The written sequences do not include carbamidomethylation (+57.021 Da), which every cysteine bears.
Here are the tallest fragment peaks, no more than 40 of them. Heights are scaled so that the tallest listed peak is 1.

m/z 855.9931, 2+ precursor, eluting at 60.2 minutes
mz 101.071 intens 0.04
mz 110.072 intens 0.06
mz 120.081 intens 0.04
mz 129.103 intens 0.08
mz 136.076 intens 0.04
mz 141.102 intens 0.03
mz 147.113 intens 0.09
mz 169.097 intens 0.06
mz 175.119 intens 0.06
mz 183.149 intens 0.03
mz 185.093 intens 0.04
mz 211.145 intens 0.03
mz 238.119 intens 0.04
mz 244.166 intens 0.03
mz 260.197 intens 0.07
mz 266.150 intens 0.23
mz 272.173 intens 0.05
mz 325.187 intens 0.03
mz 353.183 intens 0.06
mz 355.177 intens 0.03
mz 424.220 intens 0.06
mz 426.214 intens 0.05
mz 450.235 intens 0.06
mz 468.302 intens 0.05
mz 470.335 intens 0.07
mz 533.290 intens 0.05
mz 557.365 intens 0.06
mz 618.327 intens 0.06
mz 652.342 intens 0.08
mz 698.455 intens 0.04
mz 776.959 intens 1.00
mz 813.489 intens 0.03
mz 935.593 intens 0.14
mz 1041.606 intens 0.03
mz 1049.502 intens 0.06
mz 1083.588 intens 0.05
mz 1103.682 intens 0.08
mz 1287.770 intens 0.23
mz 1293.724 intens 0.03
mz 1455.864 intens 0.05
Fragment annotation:
m/z 147.113: y1
m/z 260.197: y2
m/z 470.335: y4
m/z 557.365: y5
m/z 935.593: y9
m/z 468.302: y9^2
m/z 1103.682: y11
m/z 1287.770: y13
m/z 1455.864: y15
m/z 776.959: y16^2
m/z 353.183: b4
m/z 424.220: b5
m/z 129.103: y1-H2O
m/z 238.119: b3-H2O
m/z 325.187: a4
m/z 141.102: PA-CO internal
m/z 169.097: PA internal
m/z 183.149: PI-CO internal
m/z 185.093: SP internal
m/z 211.145: PI internal
m/z 266.150: PPA internal
m/z 450.235: PPAPS internal
Interpretation: ASPPAPSPAPPAISPIIK (confidence 0.99)
PTMs: none; Formula: C80H131N19O22; Calculated mass: 1709.9716 Da; Error: +0.0 ppm; Bond coverage: 10 of 17; Taxon: Homo sapiens; Measured neutral mass: 1709.972 Da; Order not shown by the fragments: A1-S2, P6-S7, P8-A9, P10-I13, P15-I16

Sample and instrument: Species sampled: Homo sapiens. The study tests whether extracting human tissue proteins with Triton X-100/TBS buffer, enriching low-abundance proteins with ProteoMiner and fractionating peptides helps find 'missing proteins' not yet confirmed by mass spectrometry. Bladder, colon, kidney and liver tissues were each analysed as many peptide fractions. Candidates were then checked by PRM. The fragments were produced by HCD.